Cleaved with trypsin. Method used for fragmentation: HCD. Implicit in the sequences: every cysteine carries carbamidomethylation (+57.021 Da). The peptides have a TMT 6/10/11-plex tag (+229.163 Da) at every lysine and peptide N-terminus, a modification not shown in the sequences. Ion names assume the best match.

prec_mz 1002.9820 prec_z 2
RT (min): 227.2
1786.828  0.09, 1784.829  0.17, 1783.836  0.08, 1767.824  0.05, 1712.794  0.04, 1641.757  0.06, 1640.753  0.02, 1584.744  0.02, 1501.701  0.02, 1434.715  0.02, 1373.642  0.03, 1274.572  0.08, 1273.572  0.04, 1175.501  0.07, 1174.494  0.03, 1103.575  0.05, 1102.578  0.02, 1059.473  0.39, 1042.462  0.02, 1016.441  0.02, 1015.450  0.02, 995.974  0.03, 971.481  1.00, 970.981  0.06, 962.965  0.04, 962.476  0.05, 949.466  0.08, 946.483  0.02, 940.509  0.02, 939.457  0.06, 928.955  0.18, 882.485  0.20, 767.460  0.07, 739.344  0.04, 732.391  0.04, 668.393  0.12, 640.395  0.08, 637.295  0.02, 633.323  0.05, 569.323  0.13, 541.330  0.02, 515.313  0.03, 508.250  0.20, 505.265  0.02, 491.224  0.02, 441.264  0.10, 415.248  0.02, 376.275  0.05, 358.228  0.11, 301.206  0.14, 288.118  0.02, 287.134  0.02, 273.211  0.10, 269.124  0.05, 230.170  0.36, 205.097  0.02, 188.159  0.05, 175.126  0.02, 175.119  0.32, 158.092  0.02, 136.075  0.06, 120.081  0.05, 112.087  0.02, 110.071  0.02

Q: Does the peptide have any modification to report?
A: Yes, the peptide has oxidation on M3.

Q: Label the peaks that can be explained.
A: 175.12 is y1; 508.25 is y4; 637.30 is y5; 1059.47 is y9; 1174.49 is y10; 1273.57 is y11; 301.21 is b1; 358.23 is b2; 505.27 is b3; 633.32 is b4; 732.39 is b5; 946.48 is b7; 158.09 is y1-17; 287.13 is y2-17; 491.22 is y4-17; 1640.75 is y15-64; 441.26 is b3-64; 569.32 is b4-64; 668.39 is b5-64; 767.46 is b6-64; 882.49 is b7-64; 1102.58 is b9-64; 273.21 is a1; 970.98 is parent-64^2; 288.12 is internal TEG; 112.09 is R-17 immonium; 120.08 is F immonium; 136.08 is Y immonium; 230.17 is cleaved tag

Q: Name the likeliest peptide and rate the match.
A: AGM[+15.9949]QVVDGYTTEGFER, probability 99%

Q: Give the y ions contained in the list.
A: y1, y4, y5, y9, y10 and y11.

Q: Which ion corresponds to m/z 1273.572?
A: At m/z 1273.572 the ion is y11, which denotes the last 11 residues (VDGYTTEGFER), charge 1+.

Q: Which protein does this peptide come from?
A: Flagellar associated protein (CHLRE_12g497450v5, A0A2K3D3H6), residues 536 to 551.

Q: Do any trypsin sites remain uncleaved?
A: No site was missed.